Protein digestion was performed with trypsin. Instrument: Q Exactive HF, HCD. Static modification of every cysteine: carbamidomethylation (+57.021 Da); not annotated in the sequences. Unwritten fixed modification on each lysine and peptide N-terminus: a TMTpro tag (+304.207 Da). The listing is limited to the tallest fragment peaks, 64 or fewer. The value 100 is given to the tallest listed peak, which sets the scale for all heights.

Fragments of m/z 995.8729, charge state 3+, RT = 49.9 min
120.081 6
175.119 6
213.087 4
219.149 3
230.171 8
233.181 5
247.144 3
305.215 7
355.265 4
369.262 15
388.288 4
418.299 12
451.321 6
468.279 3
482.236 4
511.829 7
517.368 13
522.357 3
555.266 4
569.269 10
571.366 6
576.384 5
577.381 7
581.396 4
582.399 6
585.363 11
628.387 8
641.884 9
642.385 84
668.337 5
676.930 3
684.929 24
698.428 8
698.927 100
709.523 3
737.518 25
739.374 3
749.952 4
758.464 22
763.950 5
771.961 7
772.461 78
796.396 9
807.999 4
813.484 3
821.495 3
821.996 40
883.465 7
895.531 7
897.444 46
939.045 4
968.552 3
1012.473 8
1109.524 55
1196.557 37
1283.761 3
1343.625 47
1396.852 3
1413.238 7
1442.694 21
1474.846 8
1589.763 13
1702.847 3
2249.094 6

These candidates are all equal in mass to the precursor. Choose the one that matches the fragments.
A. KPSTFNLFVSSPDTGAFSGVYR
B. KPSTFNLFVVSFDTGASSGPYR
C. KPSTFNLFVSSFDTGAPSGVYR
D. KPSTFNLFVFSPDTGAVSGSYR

Which one? D, KPSTFNLFVFSPDTGAVSGSYR. The b and y ion matches total 16 for A, 16 for B, 16 for C and 28 for D.

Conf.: 0.99
What each peak is: 175.119 = y1 | 482.236 = y4 | 569.269 = y5 | 668.337 = y6 | 739.374 = y7 | 796.396 = y8 | 897.444 = y9 | 1012.473 = y10 | 1109.524 = y11 | 555.266 = y11²⁺ | 1196.557 = y12 | 1343.625 = y13 | 1442.694 = y14 | 1589.763 = y15 | 1702.847 = y16 | 2249.094 = y21 | 737.518 = b1 | 369.262 = b1²⁺ | 511.829 = b4²⁺ | 585.363 = b5²⁺ | 1283.761 = b6 | 642.385 = b6²⁺ | 1396.852 = b7 | 698.927 = b7²⁺ | 772.461 = b8²⁺ | 821.996 = b9²⁺ | 895.531 = b10²⁺ | 939.045 = b11²⁺ | 763.950 = b8-NH3²⁺ | 813.484 = b9-NH3²⁺ | 709.523 = a1 | 213.087 = internal-PD | 219.149 = internal-FV-CO | 247.144 = internal-FV | 120.081 = imm. F | 305.215 = whole tag